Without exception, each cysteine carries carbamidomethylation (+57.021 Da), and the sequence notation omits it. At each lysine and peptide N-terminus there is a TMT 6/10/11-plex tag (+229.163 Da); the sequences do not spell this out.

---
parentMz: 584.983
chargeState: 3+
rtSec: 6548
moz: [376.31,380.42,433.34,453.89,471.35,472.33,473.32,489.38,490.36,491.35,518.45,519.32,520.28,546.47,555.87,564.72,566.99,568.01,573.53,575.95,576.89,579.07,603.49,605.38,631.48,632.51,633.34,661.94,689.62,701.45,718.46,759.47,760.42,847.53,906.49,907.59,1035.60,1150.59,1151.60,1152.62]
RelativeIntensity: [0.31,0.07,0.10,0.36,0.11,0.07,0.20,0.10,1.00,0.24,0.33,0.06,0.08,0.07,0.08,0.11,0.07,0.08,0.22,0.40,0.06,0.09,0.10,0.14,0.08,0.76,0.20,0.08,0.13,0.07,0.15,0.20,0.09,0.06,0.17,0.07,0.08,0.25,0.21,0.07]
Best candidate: IQCQFEDLNK - confident, 99%
Elemental formula: C71[13C]8H127N17[15N]2O23S; Calculated monoisotopic mass: 1751.9282 Da; Share of listed intensity explained: 78%; Bond coverage: 8 of 9; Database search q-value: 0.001; Protein's organism: Homo sapiens; Neutral mass: 1751.927 Da; Termini: one end was not made by the enzyme; Order not fixed by the main ion series: I1-Q2
Peaks accounted for:
490.36 y(2)
632.51 b(8)++
575.95 b(7)++
453.89 b(5)++
518.45 b(6)++
376.31 y(1)
1150.59 b(7)
491.35 y(2) M+1
1151.60 b(7) M+1
473.32 y(2)-NH3
759.47 b(4)
906.49 b(5)
718.46 y(4)
689.62 b(9)++
471.35 b(2)
603.49 y(3)
760.42 b(4) M+1
579.07 parent-H2O+++
1035.60 b(6)
631.48 b(3)
566.99 b(7)-H2O++
907.59 b(5) M+1
701.45 y(4)-NH3
847.53 y(5)

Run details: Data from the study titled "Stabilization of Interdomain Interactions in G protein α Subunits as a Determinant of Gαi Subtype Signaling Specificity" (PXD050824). The biological source of the sample is Homo sapiens. Cleaved with trypsin. Tandem mass spectra were obtained on Orbitrap Fusion by means of CID fragmentation. Fragment m/z values are accurate only to about 0.5.